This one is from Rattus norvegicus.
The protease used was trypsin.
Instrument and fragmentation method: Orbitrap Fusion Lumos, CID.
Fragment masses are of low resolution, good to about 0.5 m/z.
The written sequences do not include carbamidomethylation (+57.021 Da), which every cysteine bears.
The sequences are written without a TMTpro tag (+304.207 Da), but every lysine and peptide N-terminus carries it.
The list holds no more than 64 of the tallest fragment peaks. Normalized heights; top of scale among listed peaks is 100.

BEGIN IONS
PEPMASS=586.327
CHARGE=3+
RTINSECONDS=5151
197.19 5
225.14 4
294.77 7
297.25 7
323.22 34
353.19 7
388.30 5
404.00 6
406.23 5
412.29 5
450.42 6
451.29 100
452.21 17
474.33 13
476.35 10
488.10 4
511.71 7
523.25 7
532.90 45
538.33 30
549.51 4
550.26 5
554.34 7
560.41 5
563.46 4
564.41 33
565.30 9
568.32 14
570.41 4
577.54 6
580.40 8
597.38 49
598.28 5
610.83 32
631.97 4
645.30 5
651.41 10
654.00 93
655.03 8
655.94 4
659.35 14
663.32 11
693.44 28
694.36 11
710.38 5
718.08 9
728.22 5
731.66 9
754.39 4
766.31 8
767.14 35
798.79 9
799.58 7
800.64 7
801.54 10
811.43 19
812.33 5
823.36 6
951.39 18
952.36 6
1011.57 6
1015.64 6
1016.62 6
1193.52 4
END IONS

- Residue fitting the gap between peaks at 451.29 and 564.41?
  Gap 113.12: leucine or isoleucine (L/I), residue mass 113.08.

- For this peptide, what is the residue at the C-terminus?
  K = lysine.

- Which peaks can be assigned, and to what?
  y4++	404.00
a1	406.23
b4++	412.29
y1	451.29
y1 isotope	452.21
b5++	476.35
y2	564.41
p-H2O+++	580.40
b8++	654.00
y3	693.44
b4	823.36
b5	951.39
b5 isotope	952.36
b7	1193.52

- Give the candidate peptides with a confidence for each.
  EMEEQIEIK, near certain, 99%